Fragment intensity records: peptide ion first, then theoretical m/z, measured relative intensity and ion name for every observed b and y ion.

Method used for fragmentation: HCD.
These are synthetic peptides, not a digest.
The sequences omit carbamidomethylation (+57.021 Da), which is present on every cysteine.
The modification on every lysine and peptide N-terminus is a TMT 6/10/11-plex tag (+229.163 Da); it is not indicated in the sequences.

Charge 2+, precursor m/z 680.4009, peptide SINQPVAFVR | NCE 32
```text
• 175.1190 — 0.36 <y1>,
• 274.1874 — 0.03 <y2>,
• 317.2022 — 0.23 <b1>,
• 421.2558 — 0.05 <y3>,
• 430.2863 — 0.16 <b2>,
• 492.2929 — 0.06 <y4>,
• 544.3292 — 0.19 <b3>,
• 672.3878 — 1.00 <b4>,
• 688.4141 — 0.44 <y6>,
• 769.4406 — 0.03 <b5>,
• 816.4727 — 0.10 <y7>,
• 868.5090 — 0.23 <b6>,
• 930.5156 — 0.34 <y8>,
• 939.5461 — 0.36 <b7>,
• 1043.5996 — 0.23 <y9>,
• 1086.6145 — 0.25 <b8>,
• 1185.6830 — 0.19 <b9>
```

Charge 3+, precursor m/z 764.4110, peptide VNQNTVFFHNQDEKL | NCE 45
```text
• 132.1019 — 0.02 <y1>,
• 329.2386 — 0.78 <b1>,
• 443.2816 — 0.74 <b2>,
• 489.3598 — 0.38 <y2>,
• 556.7985 — 0.03 <y7 2+>,
• 571.3401 — 0.78 <b3>,
• 618.4024 — 0.38 <y3>,
• 630.3327 — 0.01 <y8 2+>,
• 685.3831 — 0.86 <b4>,
• 733.4293 — 0.18 <y4>,
• 786.4307 — 1.00 <b5>,
• 861.4879 — 0.08 <y5>,
• 885.4991 — 0.49 <b6>,
• 975.5308 — 0.13 <y6>,
• 1032.5675 — 0.23 <b7>,
• 1112.5897 — 0.04 <y7>,
• 1179.6360 — 0.04 <b8>
```

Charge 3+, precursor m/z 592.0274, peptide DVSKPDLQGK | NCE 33
```text
• 376.2757 — 0.08 <y1>,
• 444.7814 — 0.17 <b4 2+>,
• 550.8212 — 1.00 <b6 2+>,
• 674.4398 — 0.42 <y4>,
• 715.4426 — 0.08 <y9 2+>
```

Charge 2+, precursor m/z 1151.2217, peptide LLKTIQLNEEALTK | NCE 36
```text
• 343.2543 — 0.48 <b1>,
• 376.2757 — 1.00 <y1>,
• 456.3383 — 0.39 <b2>,
• 477.3234 — 0.94 <y2>,
• 590.4075 — 0.47 <y3>,
• 634.9390 — 0.10 <b7 2+>,
• 661.4446 — 0.59 <y4>,
• 691.9604 — 0.16 <b8 2+>,
• 756.4817 — 0.17 <b9 2+>,
• 790.4872 — 0.33 <y5>,
• 813.5963 — 0.80 <b3>,
• 821.0030 — 0.48 <b10 2+>,
• 856.5215 — 0.51 <b11 2+>,
• 913.0636 — 0.13 <b12 2+>,
• 914.6439 — 0.55 <b4>,
• 919.5298 — 0.19 <y6>,
• 923.5562 — 0.22 <y12 2+>,
• 963.5874 — 0.13 <b13 2+>,
• 980.0981 — 0.44 <y13 2+>,
• 1027.7280 — 0.40 <b5>,
• 1033.5728 — 0.42 <y7>,
• 1146.6567 — 0.41 <y8>,
• 1155.7865 — 0.71 <b6>,
• 1268.8706 — 0.38 <b7>,
• 1274.7153 — 0.48 <y9>,
• 1382.9136 — 0.19 <b8>,
• 1387.7994 — 0.20 <y10>,
• 1488.8470 — 0.32 <y11>,
• 1511.9562 — 0.18 <b9>,
• 1640.9988 — 0.32 <b10>,
• 1712.0359 — 0.18 <b11>,
• 1825.1199 — 0.10 <b12>,
• 1846.1050 — 0.05 <y12>,
• 1926.1676 — 0.05 <b13>
```